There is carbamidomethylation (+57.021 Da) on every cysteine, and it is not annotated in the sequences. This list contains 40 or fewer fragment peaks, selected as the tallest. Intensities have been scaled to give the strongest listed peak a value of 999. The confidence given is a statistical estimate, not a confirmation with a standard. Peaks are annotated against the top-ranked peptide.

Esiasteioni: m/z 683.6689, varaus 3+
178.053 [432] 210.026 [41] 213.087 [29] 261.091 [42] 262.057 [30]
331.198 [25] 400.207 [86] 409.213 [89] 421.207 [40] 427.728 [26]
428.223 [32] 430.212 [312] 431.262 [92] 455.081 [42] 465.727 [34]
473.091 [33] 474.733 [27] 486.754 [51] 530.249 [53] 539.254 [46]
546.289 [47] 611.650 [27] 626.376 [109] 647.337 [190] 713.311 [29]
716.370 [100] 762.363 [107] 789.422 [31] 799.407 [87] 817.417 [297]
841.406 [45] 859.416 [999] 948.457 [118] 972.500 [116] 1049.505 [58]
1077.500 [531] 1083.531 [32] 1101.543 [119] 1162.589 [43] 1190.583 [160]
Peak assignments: 431.262: y5; 546.289: y6; 647.337: y7; 762.363: y8; 859.416: y9; 430.212: y9++; 972.500: y10; 486.754: y10++; 1101.543: y11; 716.370: b7; 817.417: b8; 409.213: b8++; 948.457: b9; 474.733: b9++; 1077.500: b10; 539.254: b10++; 1190.583: b11; 841.406: y9-H2O; 421.207: y9-H2O++; 1083.531: y11-H2O; 799.407: b8-H2O; 400.207: b8-H2O++; 465.727: b9-H2O++; 530.249: b10-H2O++; 789.422: a8; 1049.505: a10; 1162.589: a11; 213.087: int PD; 261.091: int ME
Best candidate: SVRASTNTMELPDTN(+0.98)GAGVK, probable
Modified residues: deamidation on N15 | Calculated mass: 2047.9844 Da | Precursor error: +0.2 ppm | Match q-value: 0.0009 | From protein: Leucine zipper protein 1 (LUZP1, Q86V48) | Precursor neutral mass: 2047.985 Da

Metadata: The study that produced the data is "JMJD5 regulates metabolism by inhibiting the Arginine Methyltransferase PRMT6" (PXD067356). Species listed for the study: Homo sapiens and Mus musculus. Digestion enzyme: trypsin. Spectra were recorded on Orbitrap Fusion Lumos using HCD fragmentation.